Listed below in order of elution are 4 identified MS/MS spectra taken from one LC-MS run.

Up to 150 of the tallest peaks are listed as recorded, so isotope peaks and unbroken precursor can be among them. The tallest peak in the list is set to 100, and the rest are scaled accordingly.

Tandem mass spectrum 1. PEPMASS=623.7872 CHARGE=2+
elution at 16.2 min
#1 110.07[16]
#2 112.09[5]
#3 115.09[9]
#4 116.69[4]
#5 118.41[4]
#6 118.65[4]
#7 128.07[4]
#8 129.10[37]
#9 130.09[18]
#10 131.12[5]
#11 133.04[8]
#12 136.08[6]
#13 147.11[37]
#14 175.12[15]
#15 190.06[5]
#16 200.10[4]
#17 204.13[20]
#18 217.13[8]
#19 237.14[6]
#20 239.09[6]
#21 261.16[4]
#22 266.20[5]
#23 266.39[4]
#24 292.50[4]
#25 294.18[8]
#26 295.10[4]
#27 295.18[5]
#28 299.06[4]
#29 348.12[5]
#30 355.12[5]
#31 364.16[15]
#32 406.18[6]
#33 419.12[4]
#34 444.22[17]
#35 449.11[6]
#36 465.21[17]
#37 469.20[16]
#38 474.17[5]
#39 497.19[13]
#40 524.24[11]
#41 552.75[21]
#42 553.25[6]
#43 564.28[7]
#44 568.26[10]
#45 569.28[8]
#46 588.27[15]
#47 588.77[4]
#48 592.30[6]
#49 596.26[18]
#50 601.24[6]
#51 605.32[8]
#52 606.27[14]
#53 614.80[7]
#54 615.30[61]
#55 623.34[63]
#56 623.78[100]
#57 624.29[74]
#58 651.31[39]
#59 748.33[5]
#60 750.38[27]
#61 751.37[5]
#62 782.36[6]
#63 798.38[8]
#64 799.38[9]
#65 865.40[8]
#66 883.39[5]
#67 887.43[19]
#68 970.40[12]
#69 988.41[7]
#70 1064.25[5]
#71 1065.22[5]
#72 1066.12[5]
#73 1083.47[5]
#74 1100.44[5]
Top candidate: AAGC[+57.0215]HVSVTC[+57.0215]GK, probability 99%
Peak identities: 147.11 y1, 204.13 y2, 364.16 y3, 465.21 y4, 564.28 y5, 651.31 y6, 750.38 y7, 887.43 y8, 444.22 y8++, 524.24 y9++, 552.75 y10++, 588.27 y11++, 200.10 b3, 497.19 b5, 596.26 b6, 782.36 b8, 883.39 b9, 1100.44 b11, 129.10 y1-H2O, 130.09 y1-NH3, 865.40 b9-H2O, 115.09 a2, 469.20 a5, 568.26 a6, 623.78 prec++, 237.14 int HV, 355.12 int GC[+57.0215]H, 110.07 immonium H, 133.04 immonium C(cam), 553.25 y10++ 13C, 588.77 y11++ 13C, 624.29 prec++ 13C

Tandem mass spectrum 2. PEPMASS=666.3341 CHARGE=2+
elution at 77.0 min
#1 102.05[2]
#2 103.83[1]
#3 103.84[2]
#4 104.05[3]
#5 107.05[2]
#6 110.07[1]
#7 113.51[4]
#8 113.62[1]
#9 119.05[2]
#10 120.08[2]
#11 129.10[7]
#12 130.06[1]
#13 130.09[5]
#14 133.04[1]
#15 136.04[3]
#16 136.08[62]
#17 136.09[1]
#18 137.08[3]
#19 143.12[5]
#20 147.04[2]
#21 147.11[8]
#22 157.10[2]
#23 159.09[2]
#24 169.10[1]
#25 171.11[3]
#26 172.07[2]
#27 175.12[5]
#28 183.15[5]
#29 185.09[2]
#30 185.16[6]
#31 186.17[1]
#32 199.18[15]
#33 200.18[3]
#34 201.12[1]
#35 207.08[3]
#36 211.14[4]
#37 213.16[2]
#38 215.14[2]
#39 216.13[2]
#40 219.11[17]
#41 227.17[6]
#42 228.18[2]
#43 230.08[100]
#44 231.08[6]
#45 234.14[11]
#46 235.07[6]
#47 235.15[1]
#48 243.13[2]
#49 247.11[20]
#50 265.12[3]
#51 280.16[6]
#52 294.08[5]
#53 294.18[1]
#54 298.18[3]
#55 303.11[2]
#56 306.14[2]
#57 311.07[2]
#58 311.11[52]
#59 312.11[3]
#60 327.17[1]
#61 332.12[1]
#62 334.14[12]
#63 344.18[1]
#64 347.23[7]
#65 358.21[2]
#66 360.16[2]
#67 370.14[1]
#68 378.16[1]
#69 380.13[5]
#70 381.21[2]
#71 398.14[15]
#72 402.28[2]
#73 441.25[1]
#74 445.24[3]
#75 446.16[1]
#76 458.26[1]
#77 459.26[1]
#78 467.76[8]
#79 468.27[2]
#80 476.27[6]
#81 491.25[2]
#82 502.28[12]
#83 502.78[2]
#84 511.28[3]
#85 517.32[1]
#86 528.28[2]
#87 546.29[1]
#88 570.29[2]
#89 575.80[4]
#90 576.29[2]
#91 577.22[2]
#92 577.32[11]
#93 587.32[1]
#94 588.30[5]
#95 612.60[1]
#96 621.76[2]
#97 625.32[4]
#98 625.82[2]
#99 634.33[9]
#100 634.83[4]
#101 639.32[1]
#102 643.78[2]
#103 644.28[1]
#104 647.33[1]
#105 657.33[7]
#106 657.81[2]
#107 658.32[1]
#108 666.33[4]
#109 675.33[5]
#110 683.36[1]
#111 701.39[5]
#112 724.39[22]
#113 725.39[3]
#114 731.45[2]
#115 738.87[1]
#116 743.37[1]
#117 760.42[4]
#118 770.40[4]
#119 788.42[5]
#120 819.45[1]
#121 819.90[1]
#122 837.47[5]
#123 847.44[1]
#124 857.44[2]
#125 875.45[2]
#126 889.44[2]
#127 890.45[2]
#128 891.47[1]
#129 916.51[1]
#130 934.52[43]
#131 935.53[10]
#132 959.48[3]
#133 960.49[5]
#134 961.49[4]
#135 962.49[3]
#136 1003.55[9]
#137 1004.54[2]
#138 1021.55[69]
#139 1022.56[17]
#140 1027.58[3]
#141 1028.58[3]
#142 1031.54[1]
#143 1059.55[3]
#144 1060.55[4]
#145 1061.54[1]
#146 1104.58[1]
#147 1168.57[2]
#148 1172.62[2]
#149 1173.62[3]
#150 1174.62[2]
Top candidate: YM[+15.9949]SPIFTELSK, probability 99%
Peak identities: 147.11 y1, 234.14 y2, 347.23 y3, 476.27 y4, 577.32 y5, 724.39 y6, 837.47 y7, 934.52 y8, 467.76 y8++, 1021.55 y9, 511.28 y9++, 311.11 b2, 398.14 b3, 129.10 y1-H2O, 130.09 y1-NH3, 216.13 y2-H2O, 458.26 y4-H2O, 819.45 y7-H2O, 916.51 y8-H2O, 1003.55 y9-H2O, 502.28 y9-H2O++, 575.80 y10-H2O++, 576.29 y10-NH3++, 247.11 b2-CH4SO, 334.14 b3-CH4SO, 380.13 b3-H2O, 370.14 a3, 634.33 prec-CH4SO++, 657.33 prec-H2O++, 666.33 prec++, 157.10 int SP-CO, 183.15 int PI-CO, 185.09 int SP, 201.12 int LS, 207.08 int M[+15.9949]S-CO, 211.14 int PI, 215.14 int EL-CO, 235.07 int M[+15.9949]S, 243.13 int EL, 280.16 int SPI-H2O, 298.18 int SPI, 332.12 int M[+15.9949]SP, 344.18 int TEL, 358.21 int PIF, 360.16 int FTE-H2O, 378.16 int FTE, 445.24 int SPIF, 459.26 int PIFT, 491.25 int IFTE, 588.30 int PIFTE, 701.39 int PIFTEL, 102.05 immonium E, 104.05 immonium M, 120.08 immonium F, 136.08 immonium Y, 137.08 immonium Y 13C, 235.15 y2 13C, 312.11 b2 13C, 468.27 y8++ 13C, 502.78 y9-H2O++ 13C, 634.83 prec-CH4SO++ 13C, 725.39 y6 13C, 935.53 y8 13C, 1004.54 y9-H2O 13C, 1022.56 y9 13C

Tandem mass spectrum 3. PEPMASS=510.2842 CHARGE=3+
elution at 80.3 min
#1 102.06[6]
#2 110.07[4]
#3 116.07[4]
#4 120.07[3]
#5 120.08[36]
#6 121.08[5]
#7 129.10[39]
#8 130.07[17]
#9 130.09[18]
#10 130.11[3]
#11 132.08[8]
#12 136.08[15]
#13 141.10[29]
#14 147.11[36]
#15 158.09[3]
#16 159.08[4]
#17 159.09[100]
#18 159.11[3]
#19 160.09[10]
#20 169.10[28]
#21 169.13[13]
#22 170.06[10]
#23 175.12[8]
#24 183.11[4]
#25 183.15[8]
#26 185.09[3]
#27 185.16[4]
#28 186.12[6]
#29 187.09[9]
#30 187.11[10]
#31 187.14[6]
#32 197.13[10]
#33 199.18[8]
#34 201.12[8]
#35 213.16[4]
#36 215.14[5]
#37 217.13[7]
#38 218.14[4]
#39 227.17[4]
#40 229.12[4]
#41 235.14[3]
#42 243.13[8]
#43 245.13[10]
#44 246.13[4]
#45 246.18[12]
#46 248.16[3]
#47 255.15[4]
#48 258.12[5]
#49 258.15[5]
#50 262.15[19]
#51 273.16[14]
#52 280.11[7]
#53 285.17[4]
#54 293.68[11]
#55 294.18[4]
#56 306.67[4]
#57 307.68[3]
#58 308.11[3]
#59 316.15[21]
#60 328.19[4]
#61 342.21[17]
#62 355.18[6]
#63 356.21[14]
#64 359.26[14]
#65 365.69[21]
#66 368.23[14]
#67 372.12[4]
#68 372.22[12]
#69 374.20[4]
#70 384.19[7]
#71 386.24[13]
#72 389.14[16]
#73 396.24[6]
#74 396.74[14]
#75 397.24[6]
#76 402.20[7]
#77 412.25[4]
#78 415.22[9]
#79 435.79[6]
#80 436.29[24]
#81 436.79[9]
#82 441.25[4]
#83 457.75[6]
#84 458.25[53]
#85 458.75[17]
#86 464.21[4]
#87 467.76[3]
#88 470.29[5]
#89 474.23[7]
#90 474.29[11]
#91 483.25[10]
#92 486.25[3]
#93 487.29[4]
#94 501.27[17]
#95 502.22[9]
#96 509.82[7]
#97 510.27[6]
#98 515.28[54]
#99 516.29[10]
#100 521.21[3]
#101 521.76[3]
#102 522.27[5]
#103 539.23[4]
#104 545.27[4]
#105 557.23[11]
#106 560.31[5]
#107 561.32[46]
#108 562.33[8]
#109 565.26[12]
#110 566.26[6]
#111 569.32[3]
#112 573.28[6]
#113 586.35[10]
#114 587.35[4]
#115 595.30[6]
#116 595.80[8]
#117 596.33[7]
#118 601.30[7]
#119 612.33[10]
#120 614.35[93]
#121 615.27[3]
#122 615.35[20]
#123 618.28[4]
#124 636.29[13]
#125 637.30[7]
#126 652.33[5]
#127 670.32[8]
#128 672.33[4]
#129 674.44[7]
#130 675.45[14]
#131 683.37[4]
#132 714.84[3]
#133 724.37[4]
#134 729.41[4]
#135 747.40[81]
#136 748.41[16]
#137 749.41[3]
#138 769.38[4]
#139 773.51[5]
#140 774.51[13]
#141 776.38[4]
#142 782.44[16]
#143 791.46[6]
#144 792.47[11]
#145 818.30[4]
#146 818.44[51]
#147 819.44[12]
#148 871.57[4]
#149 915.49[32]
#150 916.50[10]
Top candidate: SGKIEVPAWSDLVK, probability 99%
Peak identities: 147.11 y1, 246.18 y2, 359.26 y3, 474.29 y4, 561.32 y5, 747.40 y6, 374.20 y6++, 818.44 y7, 915.49 y8, 458.25 y8++, 273.16 b3, 386.24 b4, 515.28 b5, 258.15 b5++, 614.35 b6, 307.68 b6++, 356.21 b7++, 782.44 b8, 129.10 y1-H2O, 130.09 y1-NH3, 365.69 y6-NH3++, 255.15 b3-H2O, 368.23 b4-H2O, 487.29 a5, 586.35 a6, 141.10 int PA-CO, 169.10 int PA, 169.13 int VP-CO, 185.16 int LV-CO, 186.12 int GK, 197.13 int VP, 201.12 int EV-CO, 213.16 int LV, 215.14 int IE-CO, 229.12 int EV, 243.13 int IE, 258.12 int AW, 316.15 int SDL, 328.19 int DLV, 355.18 int PAW, 389.14 int WSD, 415.22 int SDLV, 470.29 int KIEV, 502.22 int WSDL, 557.23 int PAWSD, 670.32 int PAWSDL, 102.06 immonium E, 159.09 immonium W, 130.11 y1-H2O 13C, 160.09 immonium W 13C, 458.75 y8++ 13C, 516.29 b5 13C, 587.35 a6 13C, 615.35 b6 13C, 748.41 y6 13C, 749.41 y6 13C2, 819.44 y7 13C

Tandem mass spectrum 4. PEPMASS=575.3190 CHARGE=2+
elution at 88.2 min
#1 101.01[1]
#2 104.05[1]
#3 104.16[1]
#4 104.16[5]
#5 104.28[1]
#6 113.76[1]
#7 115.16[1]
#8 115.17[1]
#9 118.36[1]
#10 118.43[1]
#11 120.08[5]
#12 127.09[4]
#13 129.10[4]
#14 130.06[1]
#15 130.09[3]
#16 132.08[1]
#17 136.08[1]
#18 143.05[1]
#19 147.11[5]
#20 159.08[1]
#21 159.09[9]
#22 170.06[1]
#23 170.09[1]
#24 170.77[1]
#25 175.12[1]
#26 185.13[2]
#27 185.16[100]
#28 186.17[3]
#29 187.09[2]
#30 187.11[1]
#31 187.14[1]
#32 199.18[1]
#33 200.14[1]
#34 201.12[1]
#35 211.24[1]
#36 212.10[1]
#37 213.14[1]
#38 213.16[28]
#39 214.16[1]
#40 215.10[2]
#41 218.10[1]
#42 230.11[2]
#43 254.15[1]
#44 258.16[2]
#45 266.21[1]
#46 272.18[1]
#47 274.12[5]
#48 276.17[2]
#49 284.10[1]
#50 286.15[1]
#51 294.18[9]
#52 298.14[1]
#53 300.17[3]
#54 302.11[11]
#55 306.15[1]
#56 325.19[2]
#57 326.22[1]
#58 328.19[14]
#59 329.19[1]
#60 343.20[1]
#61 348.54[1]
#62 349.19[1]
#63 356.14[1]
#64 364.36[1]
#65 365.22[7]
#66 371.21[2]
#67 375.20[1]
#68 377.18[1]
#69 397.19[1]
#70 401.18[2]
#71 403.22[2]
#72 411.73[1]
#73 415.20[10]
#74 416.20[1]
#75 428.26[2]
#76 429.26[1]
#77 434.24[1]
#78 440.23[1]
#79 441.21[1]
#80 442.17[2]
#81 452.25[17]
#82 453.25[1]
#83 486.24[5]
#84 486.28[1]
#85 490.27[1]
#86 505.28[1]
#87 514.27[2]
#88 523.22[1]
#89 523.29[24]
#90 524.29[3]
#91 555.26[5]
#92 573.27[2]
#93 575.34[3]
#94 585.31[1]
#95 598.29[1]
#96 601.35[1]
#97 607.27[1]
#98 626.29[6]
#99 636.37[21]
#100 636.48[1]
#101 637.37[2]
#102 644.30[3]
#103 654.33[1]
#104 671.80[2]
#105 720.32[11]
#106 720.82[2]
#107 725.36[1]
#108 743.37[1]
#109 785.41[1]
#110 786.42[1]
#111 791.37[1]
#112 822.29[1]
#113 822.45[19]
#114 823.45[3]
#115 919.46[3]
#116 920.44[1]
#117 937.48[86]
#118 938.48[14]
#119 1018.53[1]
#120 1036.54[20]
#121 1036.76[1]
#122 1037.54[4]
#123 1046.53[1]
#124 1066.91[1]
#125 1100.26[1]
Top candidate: IVDWLASAFK, probability 99%
Peak identities: 147.11 y1, 294.18 y2, 365.22 y3, 452.25 y4, 523.29 y5, 636.37 y6, 822.45 y7, 411.73 y7++, 937.48 y8, 1036.54 y9, 213.16 b2, 328.19 b3, 514.27 b4, 129.10 y1-H2O, 130.09 y1-NH3, 276.17 y2-H2O, 434.24 y4-H2O, 505.28 y5-H2O, 403.22 y7-NH3++, 919.46 y8-H2O, 920.44 y8-NH3, 1018.53 y9-H2O, 185.16 a2, 185.13 int LA, 187.11 int VD-CO, 212.10 int ASA-H2O, 215.10 int VD, 230.11 int ASA, 272.18 int WL-CO, 274.12 int DW-CO, 300.17 int WL, 302.11 int DW, 306.15 int SAF, 343.20 int LASA, 377.18 int ASAF, 401.18 int VDW, 415.20 int DWL, 486.24 int DWLA, 120.08 immonium F, 159.09 immonium W, 186.17 a2 13C, 214.16 b2 13C, 329.19 b3 13C, 416.20 int DWL 13C, 453.25 y4 13C, 524.29 y5 13C, 637.37 y6 13C, 823.45 y7 13C, 938.48 y8 13C, 1037.54 y9 13C

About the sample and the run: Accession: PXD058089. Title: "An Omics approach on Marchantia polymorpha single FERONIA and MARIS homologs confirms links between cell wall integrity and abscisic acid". The material is from Marchantia polymorpha. Experimental condition: run type: fraction series; material: thallus with rhizoids; pooled conditions: Tak-1, Tak-2, Mpfer-1, Mpmri-1; extract: strong cation exchange fractionation; fraction: SCX fraction 8. Protein digestion was performed with trypsin. Which instrument and fragmentation? Q Exactive Plus and HCD.